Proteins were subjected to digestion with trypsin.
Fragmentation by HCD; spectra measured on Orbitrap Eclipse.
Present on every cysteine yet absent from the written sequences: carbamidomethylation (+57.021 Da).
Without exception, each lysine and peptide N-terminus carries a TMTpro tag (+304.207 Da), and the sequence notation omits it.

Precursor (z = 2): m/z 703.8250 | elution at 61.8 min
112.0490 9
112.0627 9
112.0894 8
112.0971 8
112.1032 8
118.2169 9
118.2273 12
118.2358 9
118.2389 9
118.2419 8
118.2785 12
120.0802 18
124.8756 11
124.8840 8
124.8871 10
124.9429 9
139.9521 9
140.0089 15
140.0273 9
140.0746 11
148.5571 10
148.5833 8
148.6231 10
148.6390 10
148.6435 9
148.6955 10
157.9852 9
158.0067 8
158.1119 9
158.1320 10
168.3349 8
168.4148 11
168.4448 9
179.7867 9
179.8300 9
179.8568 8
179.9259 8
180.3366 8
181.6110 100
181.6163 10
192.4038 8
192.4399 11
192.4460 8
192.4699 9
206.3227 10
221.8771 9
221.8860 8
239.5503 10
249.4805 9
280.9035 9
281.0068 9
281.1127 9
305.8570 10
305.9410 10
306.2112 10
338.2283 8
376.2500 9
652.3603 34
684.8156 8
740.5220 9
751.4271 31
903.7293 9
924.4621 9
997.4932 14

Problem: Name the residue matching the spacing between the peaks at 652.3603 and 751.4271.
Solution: The interval measures 99.0668 and matches valine (V), residue mass 99.0684.

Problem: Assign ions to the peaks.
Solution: 120.08 Imm-F, 281.11 y2+, 376.25 b1+, 652.36 b3+, 751.43 b4+, 997.49 b6+

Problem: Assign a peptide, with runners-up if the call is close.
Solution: AFEVMDEFD [very high]

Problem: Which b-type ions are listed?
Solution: b1, b3, b4 and b6.

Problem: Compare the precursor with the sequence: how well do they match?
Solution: From the calculated m/z, 703.8271, an error of -3.0 ppm follows.